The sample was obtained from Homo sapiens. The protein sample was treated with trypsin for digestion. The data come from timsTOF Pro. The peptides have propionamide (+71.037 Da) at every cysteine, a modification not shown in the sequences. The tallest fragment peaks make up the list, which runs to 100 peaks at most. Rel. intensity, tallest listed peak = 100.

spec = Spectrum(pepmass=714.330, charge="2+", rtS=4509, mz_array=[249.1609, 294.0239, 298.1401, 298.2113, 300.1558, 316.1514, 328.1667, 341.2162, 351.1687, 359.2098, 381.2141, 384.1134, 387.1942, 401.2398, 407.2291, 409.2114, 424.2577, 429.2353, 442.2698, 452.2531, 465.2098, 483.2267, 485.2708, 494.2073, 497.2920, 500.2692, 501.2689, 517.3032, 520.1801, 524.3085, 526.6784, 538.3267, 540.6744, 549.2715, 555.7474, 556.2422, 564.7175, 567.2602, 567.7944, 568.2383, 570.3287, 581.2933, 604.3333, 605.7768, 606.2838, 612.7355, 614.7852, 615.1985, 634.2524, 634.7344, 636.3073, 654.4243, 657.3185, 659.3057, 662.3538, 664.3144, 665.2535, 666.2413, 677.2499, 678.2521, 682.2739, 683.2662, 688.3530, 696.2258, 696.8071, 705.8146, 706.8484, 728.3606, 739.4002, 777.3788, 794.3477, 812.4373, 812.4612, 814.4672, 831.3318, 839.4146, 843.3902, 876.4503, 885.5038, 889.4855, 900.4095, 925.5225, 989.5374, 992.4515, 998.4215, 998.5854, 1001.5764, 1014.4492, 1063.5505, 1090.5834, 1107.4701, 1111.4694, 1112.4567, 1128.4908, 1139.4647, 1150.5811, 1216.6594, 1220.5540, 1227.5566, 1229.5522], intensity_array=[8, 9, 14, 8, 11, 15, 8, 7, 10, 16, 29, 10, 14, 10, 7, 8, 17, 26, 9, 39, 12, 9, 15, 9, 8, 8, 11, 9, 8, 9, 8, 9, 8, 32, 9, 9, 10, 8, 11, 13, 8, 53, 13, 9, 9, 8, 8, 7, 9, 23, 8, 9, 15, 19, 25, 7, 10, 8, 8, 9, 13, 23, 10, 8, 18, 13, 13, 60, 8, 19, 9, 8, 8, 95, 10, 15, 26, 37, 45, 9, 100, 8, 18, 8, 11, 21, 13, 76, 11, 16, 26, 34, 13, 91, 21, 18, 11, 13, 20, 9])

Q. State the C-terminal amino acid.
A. It is lysine (K).

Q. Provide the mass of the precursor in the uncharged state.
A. Subtract 1.00728 from the m/z and multiply the result by 2: 1426.645 Da.

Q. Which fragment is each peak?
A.
- y3, 381.2141
- y4, 452.2531
- y5, 581.2933
- y6, 728.3606
- y7, 843.3902
- y8, 900.4095
- y9, 1014.4492
- y10, 1128.4908
- y11, 1227.5566
- b3, 300.1558
- y10-NH3, 1111.4694
- y10-H2O++, 555.7474
- y10-NH3++, 556.2422
- y11-NH3++, 605.7768
- b6-H2O, 567.2602
- b6-NH3, 568.2383
- b7-H2O, 682.2739
- b7-NH3, 683.2662
- precursor-NH3++, 705.8146
- y11-NH3++ isotope, 606.2838

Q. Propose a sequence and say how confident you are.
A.
#1 EAVNNGDFEAYAK [high, 99%]

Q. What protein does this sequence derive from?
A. Calcium/calmodulin-dependent protein kinase type II subunit beta (CAMK2B, Q13554), residues 547 to 559.